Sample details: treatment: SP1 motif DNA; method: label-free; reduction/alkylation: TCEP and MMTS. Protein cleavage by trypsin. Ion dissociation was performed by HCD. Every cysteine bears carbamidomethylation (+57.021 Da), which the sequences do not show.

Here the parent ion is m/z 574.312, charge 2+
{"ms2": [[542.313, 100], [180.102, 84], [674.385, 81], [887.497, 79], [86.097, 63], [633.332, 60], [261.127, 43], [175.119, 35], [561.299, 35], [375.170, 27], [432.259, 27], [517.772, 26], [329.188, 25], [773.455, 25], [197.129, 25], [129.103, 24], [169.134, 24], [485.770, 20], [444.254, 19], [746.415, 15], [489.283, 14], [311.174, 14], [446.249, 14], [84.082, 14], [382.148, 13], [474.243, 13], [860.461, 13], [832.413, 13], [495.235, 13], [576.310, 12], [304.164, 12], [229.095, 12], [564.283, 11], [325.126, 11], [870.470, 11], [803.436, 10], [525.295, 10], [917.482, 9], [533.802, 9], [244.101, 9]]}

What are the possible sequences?
* LM(+15.99)NVIEKER	99%

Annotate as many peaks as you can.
{"175.119": "y1 +R", "304.164": "y2 +E", "432.259": "y3 +K", "561.299": "y4 +E", "674.385": "y5 +I", "773.455": "y6 +V", "887.497": "y7 +N", "444.254": "y7²⁺", "517.772": "y8²⁺ +M(+15.99)", "261.127": "b2 +LM(+15.99)", "375.170": "b3 +N", "474.243": "b4 +V", "329.188": "y5-NH3²⁺", "870.470": "y7-NH3", "485.770": "y8-CH4SO²⁺", "197.129": "b2-CH4SO", "311.174": "b3-CH4SO", "542.313": "parent-CH4SO²⁺", "84.082": "imm K-NH3", "86.097": "imm L/I"}

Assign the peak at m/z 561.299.
The m/z 561.299 peak is y4, meaning the last 4 residues (EKER), charge 1+.